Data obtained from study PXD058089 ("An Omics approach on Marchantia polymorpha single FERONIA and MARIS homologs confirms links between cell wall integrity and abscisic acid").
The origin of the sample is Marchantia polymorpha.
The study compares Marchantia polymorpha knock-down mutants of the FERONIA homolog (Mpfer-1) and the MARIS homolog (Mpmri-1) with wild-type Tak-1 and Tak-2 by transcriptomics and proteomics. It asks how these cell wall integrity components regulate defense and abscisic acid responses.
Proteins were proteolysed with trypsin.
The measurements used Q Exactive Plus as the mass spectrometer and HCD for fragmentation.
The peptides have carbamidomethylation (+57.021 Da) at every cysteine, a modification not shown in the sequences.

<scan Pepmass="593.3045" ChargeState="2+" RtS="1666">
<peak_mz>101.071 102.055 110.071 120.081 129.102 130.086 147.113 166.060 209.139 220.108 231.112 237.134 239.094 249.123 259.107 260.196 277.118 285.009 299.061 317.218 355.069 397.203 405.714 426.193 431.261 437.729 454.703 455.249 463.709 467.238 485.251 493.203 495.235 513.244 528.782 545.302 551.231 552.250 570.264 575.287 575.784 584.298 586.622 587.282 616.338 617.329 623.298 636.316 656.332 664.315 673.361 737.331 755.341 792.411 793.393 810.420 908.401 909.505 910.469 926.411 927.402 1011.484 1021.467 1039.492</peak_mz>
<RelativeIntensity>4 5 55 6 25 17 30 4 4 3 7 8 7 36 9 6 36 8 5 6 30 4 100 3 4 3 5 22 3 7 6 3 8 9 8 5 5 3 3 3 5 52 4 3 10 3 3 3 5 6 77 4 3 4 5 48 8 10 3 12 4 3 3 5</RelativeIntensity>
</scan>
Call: EFVHGANNGLK, 99%
PTMs: none | Molecular formula: C52H80N16O16 | Protein match: L-ascorbate peroxidase (AXG93_4773s1240, A0A176WKK7) | Observed mass: 1184.594 Da | Residues the ladder does not order: none
Interpreted peaks:
| m/z | ion |
|---|---|
| 405.714 | y8++ |
| 673.361 | y7 |
| 110.071 | imm(H) |
| 584.298 | precursor-H2O++ |
| 810.420 | y8 |
| 277.118 | b2 |
| 249.123 | a2 |
| 147.113 | y1 |
| 129.102 | y1-H2O |
| 455.249 | y9++ |
| 130.086 | y1-NH3 |
| 926.411 | b9 |
| 616.338 | y6 |
| 259.107 | b2-H2O |
| 513.244 | b4 |
| 908.401 | b9-H2O |
| 237.134 | int VH |
| 528.782 | y10++ |
| 495.235 | b4-H2O |
| 260.196 | y2 |
| 120.081 | imm(F) |
| 317.218 | y3 |
| 485.251 | a4 |
| 102.055 | a1 |
| 656.332 | y7-NH3 |
| 454.703 | b9-H2O++ |
| 1039.492 | b10 |
| 793.393 | y8-NH3 |
| 545.302 | y5 |
| 397.203 | y8-NH3++ |
| 209.139 | int VH-CO |
| 431.261 | y4 |
| 737.331 | b7-H2O |
| 623.298 | b6-H2O |
| 552.250 | b5-H2O |
| 755.341 | b7 |
| 426.193 | b8-H2O++ |
| 463.709 | b9++ |
| 570.264 | b5 |